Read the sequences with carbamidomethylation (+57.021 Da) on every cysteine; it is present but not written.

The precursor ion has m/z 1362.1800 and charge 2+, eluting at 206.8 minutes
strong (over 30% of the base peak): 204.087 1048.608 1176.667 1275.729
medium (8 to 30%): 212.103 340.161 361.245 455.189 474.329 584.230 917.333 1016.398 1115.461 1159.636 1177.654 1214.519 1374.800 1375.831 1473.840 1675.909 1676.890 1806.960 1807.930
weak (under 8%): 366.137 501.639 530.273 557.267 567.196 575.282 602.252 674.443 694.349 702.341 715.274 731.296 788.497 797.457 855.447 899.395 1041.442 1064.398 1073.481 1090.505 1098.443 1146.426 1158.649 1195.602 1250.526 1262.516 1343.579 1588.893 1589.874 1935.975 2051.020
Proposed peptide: SVFPNQDEMSDVVVQPYNSLLTLK
Estimated probability: 99%
Next best: nothing close
Mods: none; Matched intensity: 64%; Bonds covered: 15 of 23; Protein: Tubulin gamma-1 chain (TUBG1, P23258); Protein positions: 170-193; Residues whose order the peaks leave open: S1-F3, P4-Q6, P16-Y17, S19-L20, T22-K24
Fragment matches: {"int(PN)": 212.10, "int(PNQ)": 340.16, "y3": 361.25, "int(PNQD)": 455.19, "y4": 474.33, "int(PYNSL)": 575.28, "int(PNQDE)": 584.23, "y6": 674.44, "int(PNQDEM)": 715.27, "y7": 788.50, "b8-H2O": 899.40, "y9": 1048.61, "y10-H2O": 1158.65, "y10-NH3": 1159.64, "y10": 1176.67, "y21(2+)": 1195.60, "y11": 1275.73, "y12": 1374.80, "y13": 1473.84, "y14": 1588.89, "y15": 1675.91, "y16": 1806.96, "y17": 1935.98, "y18": 2051.02}

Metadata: Species: Homo sapiens. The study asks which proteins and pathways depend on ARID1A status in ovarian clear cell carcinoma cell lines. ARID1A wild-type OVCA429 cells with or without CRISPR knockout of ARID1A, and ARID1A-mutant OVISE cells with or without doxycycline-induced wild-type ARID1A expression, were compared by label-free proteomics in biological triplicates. Recorded for this sample: strain: OVISE; material: cultured cells; genotype: ARID1A mutant with tet-inducible wild-type ARID1A; treatment: vehicle (DMSO); time: 96 h; medium: RPMI 1640 with 10% fetal calf serum. Fragmentation was carried out by HCD.